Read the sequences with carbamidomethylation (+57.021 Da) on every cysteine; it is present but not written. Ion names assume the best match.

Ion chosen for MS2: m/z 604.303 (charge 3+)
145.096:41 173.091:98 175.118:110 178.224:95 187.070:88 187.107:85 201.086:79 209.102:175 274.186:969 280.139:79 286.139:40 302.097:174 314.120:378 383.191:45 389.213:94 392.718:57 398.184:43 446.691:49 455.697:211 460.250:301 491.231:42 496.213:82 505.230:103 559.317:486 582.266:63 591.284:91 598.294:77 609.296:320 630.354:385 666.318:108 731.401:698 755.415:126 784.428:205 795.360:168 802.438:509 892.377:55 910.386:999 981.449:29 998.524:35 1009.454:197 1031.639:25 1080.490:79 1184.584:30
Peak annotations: 910.386 b9; 274.186 y2; 731.401 y7; 802.438 y8; 559.317 y5; 630.354 y6; 609.296 b6; 460.250 y4; 455.697 b9(2+); 784.428 y8-H2O; 1009.454 b10; 209.102 b2; 302.097 int GED; 795.360 b8; 175.118 y1; 666.318 b7; 505.230 b10(2+); 173.091 int AT; 389.213 y3; 187.070 int AD; 496.213 b5; 280.139 b3; 1080.490 b11; 598.294 p-H2O(3+); 582.266 b12-H2O(2+); 392.718 y8-H2O(2+); 892.377 b9-H2O; 446.691 b9-H2O(2+); 398.184 b8(2+); 145.096 int AT-CO; 286.139 int DVA; 998.524 y10-H2O; 1184.584 y12-H2O
Assignment: AHADTLGEDVATAVADVR 0.99
Chemical formula: C75H123N23O29
Theoretical neutral mass: 1809.8857 Da
Cleavages seen: 15 of 17
Protein match: Short-chain dehydrogenase/reductase SDR (MSMEI_4090, I7FPA9)
Location: 49-66
Stretches of unproven order: A1-H2, D4-T5

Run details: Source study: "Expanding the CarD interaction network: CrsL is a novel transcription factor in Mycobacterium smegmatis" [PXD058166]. The sample originates from Mycolicibacterium smegmatis. Experimental condition: material: cells; genotype: CarD-FLAG; treatment: anhydrotetracycline induction; dose: 1 ng/mL anhydrotetracycline; time: stationary phase (24 h); medium: Middlebrook 7H9 with 0.2% glycerol and 0.05% Tween 80; extract: anti-FLAG immunoprecipitation eluate. Protein cleavage by trypsin. How were the spectra acquired? On Orbitrap Fusion Lumos, using HCD.